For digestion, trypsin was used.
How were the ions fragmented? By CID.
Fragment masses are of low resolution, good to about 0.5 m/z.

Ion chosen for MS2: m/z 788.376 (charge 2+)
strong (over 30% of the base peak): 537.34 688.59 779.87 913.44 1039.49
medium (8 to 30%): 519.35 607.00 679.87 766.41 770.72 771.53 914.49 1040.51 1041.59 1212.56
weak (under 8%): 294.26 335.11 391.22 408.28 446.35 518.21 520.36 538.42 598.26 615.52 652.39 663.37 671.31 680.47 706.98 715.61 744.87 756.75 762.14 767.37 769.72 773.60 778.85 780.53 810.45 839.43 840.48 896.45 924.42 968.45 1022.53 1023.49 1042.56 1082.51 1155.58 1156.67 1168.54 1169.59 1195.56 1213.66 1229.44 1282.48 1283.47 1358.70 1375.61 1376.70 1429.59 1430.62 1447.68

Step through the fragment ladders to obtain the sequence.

Precursor record: m/z 788.376 | charge 2+ | neutral mass 1574.737 Da.

From the C-terminus, the y series, with water plus one proton (19.018) as its origin:
y2 294.26: +275.24 = a gap (could be F + K/Q, or K/Q + M(+15.99), in either order)
y3 408.28: +114.02 = N
y4 537.34: +129.06 = E
y5 652.39: +115.05 = D
y6 766.41: +114.02 = N
y7 913.44: +147.03 = F
y9 1155.58: +242.14 = a gap (could be E + L/I, or K/Q + N, in either order)
y10 1212.56: +56.98 = G
y11 1375.61: +163.05 = Y
MH+ - last y ion: 200.13 = a gap (could be A + E, or C + P, or L/I + S, or T + V, in either order)

b ladder, starting at 1.007 for a proton, read from the N-terminus:
b? 663.37: +662.36 = a gap of unknown composition
b? 810.45: +147.08 = F
b? 924.42: +113.97 = N
b? 1039.49: +115.07 = D
b? 1168.54: +129.05 = E
b? 1282.48: +113.94 = N
b? 1429.59: +147.11 = F
From: last b ion; to: whole peptide (MH+ - H2O); difference: 128.14 = K/Q

Reading, N- to C-terminus: [200.13]YG[242.14]FNDENF(K/Q) (unresolved stretches are given as masses).

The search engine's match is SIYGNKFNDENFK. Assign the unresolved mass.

Gap 200.13 -> SI (200.116)
Gap 242.14 -> NK (242.138)
Its calculated mass is 1574.737 Da, and the precursor gives 1574.737.

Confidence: 99%
What each peak is: y2 (294.26) | y3 (408.28) | y4 (537.34) | y5 (652.39) | y6 (766.41) | y7 (913.44) | y9 (1155.58) | y10 (1212.56) | y10^2 (607.00) | y11 (1375.61) | y11^2 (688.59) | y12^2 (744.87) | b6 (663.37) | b7 (810.45) | b8 (924.42) | b9 (1039.49) | b10 (1168.54) | b11 (1282.48) | b12 (1429.59) | y3-NH3 (391.22) | y4-H2O (519.35) | y10-NH3 (1195.56) | y11-NH3 (1358.70) | b5-NH3 (518.21) | b9-NH3 (1022.53) | y4+i (538.42) | y6+i (767.37) | y7+i (914.49) | b9+i (1040.51) | y9+i (1156.67) | b10+i (1169.59) | y10+i (1213.66) | b11+i (1283.47) | y11+i (1376.70) | b12+i (1430.62)